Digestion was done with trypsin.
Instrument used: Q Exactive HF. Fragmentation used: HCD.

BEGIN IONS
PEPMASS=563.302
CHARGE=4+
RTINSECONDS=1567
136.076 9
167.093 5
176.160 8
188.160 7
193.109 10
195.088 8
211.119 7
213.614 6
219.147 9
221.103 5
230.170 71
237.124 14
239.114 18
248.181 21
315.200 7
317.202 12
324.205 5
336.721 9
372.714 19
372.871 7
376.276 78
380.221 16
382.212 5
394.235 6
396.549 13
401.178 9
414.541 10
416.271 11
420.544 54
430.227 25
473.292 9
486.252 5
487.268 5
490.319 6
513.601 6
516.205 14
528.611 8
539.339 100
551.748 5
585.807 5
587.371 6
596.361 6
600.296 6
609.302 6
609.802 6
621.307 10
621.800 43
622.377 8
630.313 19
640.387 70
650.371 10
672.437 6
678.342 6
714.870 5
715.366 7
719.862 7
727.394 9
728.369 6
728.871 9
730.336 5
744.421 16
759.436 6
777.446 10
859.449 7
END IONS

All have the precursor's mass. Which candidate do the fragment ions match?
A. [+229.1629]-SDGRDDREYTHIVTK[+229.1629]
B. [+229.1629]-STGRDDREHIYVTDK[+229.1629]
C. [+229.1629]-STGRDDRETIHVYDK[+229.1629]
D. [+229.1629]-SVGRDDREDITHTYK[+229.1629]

D

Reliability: 99%
Labelled peaks:
- 539.339: y2
- 376.276: y1
- 230.170: cleaved tag
- 640.387: y3
- 420.544: b9^3
- 621.800: b9-NH3^2
- 430.227: b6^2
- 372.714: b5^2
- 630.313: b9^2
- 239.114: internal TH
- 380.221: y4-H2O^2
- 744.421: b5
- 516.205: internal DDRE
- 317.202: b1
- 416.271: b2
- 621.307: b9-H2O^2
- 777.446: y4
- 728.871: b11-NH3^2
- 473.292: b3
- 727.394: b5-NH3
- 401.178: internal DRE
- 136.076: immonium Y
- 622.377: y3-H2O
- 315.200: b4^2
- 859.449: b6
- 211.119: internal TH-CO
- 759.436: y4-H2O
- 678.342: b10-NH3^2
- 728.369: b11-H2O^2
- 221.103: internal TH-H2O